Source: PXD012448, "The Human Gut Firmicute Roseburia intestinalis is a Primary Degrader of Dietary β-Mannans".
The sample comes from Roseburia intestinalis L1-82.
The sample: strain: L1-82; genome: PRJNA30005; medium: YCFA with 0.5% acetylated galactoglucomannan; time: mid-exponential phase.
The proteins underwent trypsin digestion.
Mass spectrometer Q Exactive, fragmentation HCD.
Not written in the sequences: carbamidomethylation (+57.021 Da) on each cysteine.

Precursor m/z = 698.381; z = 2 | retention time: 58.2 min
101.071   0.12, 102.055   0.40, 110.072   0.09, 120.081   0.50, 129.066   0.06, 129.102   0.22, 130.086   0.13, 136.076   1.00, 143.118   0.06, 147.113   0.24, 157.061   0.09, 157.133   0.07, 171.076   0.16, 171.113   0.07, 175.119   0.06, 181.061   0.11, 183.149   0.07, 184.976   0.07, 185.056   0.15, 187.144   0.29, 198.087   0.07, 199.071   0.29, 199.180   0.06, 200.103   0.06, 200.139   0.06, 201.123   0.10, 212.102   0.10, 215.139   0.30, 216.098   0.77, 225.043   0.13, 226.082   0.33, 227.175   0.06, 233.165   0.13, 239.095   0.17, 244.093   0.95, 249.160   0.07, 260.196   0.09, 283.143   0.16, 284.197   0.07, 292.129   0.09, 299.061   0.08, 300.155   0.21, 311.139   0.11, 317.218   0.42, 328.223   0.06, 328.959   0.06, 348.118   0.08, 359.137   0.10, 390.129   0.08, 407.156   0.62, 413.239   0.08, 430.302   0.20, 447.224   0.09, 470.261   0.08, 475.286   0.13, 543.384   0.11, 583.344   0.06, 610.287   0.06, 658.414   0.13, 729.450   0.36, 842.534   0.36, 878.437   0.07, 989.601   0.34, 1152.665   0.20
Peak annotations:
147.113  y1 +K
260.196  y2 +L
317.218  y3 +G
430.302  y4 +I
543.384  y5 +L
658.414  y6 +D
729.450  y7 +A
842.534  y8 +I
989.601  y9 +F
1152.665  y10 +Y
244.093  b2 +NE
407.156  b3 +Y
129.102  y1-H2O
130.086  y1-NH3
226.082  b2-H2O
390.129  b3-NH3
216.098  a2
143.118  IG-CO internal
171.113  IG internal
199.180  LI-CO internal
227.175  LI internal
283.143  YF-CO internal
284.197  LIG internal
300.155  IAD internal
311.139  YF internal
413.239  IADL internal
447.224  FIAD internal
102.055  immonium E
120.081  immonium F
136.076  immonium Y
Proposed sequence: NEYFIADLIGLK
Probability: 0.99
Chemical formula: C66H102N14O19; Theoretical neutral mass: 1394.7446 Da; Cleavages seen: 10 of 11; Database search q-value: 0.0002; Order not fixed by the main ion series: N1-E2